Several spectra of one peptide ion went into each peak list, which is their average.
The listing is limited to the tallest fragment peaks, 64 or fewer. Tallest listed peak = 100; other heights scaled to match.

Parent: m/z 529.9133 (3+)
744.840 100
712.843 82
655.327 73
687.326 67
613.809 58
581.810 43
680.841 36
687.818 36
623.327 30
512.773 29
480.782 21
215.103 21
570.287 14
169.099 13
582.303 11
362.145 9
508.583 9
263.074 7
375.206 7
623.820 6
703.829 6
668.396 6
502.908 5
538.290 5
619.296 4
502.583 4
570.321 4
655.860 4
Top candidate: VDM[Oxidation]SDQFGM[Oxidation]TLRR
Est. probability: 0.99
Modified residues: oxidation on M3 and oxidation on M9
Molecular formula: C64H106N20O23S2
Calculated mass: 1586.7181 Da
Matched intensity: 83%
Backbone bonds with an ion: 6 of 12
From protein: 3-hydroxyindolin-2-one monooxygenase (CYP71C1, Q43250)
Protein positions: 506-518
Protein's organism: Zea mays
Explained peaks:
b2	215.103
internal DM[Oxidation]	263.074
b3	362.145
y6++	375.206
y8-CH4SO++	480.782
p-CH4SO+++	508.583
y8++	512.773
y9-CH4SO++	538.290
y9++	570.287
y10-CH4SO++	581.810
y10-CH4SO++ iso1	582.303
y10++	613.809
y11-CH4SO++	655.327
y11++	687.326
y11++ iso1	687.818
y12-CH4SO++	712.843
y12++	744.840

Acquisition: The material is from Zea mays. Tandem mass spectra were obtained by CID.